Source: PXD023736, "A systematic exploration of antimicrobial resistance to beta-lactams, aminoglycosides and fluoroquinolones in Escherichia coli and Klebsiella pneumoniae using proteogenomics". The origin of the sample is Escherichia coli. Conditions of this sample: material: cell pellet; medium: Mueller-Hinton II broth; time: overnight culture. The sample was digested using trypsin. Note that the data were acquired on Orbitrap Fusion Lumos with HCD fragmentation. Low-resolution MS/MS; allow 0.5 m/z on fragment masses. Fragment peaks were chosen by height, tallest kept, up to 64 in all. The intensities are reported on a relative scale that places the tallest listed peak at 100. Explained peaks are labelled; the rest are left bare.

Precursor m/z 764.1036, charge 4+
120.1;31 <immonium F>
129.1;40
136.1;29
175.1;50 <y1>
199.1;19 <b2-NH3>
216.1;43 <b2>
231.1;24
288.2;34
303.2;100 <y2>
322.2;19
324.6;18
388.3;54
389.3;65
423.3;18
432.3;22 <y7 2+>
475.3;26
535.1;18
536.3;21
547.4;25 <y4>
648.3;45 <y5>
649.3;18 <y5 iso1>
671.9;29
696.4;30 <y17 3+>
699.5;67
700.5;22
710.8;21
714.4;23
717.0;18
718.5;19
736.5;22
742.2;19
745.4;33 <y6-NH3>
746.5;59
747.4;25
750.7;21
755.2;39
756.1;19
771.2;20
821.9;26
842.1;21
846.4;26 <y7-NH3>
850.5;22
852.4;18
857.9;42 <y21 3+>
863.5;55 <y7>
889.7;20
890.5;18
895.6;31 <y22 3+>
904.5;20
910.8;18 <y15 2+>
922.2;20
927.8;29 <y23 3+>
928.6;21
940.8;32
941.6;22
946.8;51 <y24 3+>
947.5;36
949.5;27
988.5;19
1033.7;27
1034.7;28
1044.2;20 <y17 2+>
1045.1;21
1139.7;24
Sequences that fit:
1) TNGPLNEQLHERHDASDFETNTEDKR: fairly high, 90%
Elemental formula: C125H193N41O49; Calculated monoisotopic mass: 3052.3871 Da; Matched intensity: 36%; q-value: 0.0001; Protein match: Disulfide-bond oxidoreductase YghU (yghU, Q46845); Neutral mass: 3052.385 Da; Order taken from the database: T1-N2, N6-L9, H10-E11, R12-E19, T20-N21, E23-D24